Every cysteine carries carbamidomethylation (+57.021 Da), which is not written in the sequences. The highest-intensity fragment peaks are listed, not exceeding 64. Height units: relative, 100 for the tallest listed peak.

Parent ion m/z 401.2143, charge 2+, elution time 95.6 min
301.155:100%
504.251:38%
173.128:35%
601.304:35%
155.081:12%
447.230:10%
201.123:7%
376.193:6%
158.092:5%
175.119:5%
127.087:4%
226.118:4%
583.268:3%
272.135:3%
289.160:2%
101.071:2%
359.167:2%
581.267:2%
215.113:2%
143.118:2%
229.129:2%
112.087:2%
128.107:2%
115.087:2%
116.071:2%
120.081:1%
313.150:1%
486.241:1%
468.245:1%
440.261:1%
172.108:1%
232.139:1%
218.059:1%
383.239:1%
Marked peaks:
y1	175.119
y2	232.139
y3	289.160
y4	376.193
y5	447.230
y6	504.251
y7	601.304
y7(2+)	301.155
b2	201.123
y1-NH3	158.092
y2-NH3	215.113
y3-NH3	272.135
y4-NH3	359.167
y6-H2O	486.241
a2	173.128
int PG-CO	127.087
int PG	155.081
int PGA	226.118
int PGAS	313.150
imm(R-NH3)	112.087
Peptide: SLPGASGGR
Est. probability: 0.99
PTMs: none
Elemental formula: C32H56N12O12
Monoisotopic mass: 800.4141 Da
Precursor mass error: -0.0 ppm
Explained intensity: 92%
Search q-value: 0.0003
Protein: BMA-IFB-1, isoform c (Bma-ifb-1, A0A1P6BX56)
Location: 10-18
Neutral mass: 800.414 Da
Stretches of unproven order: S1-L2

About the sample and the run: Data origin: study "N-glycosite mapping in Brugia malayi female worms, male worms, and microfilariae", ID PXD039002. The sample derives from Brugia malayi. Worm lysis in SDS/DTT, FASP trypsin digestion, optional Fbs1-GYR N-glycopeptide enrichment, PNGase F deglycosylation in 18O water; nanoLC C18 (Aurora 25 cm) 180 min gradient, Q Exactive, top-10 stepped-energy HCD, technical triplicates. The proteins underwent trypsin digestion. Tandem mass spectra were obtained on Q Exactive.